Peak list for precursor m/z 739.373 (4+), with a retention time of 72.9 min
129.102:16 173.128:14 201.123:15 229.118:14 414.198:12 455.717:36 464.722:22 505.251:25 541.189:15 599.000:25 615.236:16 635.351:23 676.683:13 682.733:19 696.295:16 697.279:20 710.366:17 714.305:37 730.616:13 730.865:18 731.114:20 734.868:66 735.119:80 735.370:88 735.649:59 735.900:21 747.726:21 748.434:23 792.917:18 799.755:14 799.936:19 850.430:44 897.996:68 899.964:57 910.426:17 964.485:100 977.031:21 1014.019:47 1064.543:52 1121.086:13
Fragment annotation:
y14(2+): 792.917
y15(2+) +D: 850.430
y16(2+) +V: 899.964
y17(2+) +E: 964.485
y18(2+) +V: 1014.019
y19(2+) +T: 1064.543
y20(2+) +L: 1121.086
y20(3+): 747.726
y22(3+) +GV: 799.755
b6: 615.236
b7 +V: 714.305
y1-18: 129.102
b5-17: 541.189
b7-18: 696.295
b7-17: 697.279
b9-18: 910.426
p-18(4+): 734.868
p-17(4+): 735.119
internal TV-28: 173.128
internal TV: 201.123
internal VE: 229.118
p-17(4+) iso1: 735.370
Likeliest peptide: QEGNEGVLTVEVDAETFKTALDDAFKK (probable)
Formula: C129H204N32O47; Theoretical neutral mass: 2953.4557 Da; Share of listed intensity explained: 63%; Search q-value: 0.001; Protein's organism: Bacillus subtilis

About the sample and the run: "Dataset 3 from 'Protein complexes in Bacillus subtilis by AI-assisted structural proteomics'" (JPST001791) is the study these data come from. organism=Bacillus subtilis subsp. subtilis str. 168. Experimental condition: strain: 168; material: cells, soluble proteome; treatment: in-cell crosslinking with DSSO; extract: crosslinked peptides enriched by cation exchange and size exclusion chromatography. Digestion enzyme: trypsin. Analysis was carried out on Orbitrap Fusion Lumos.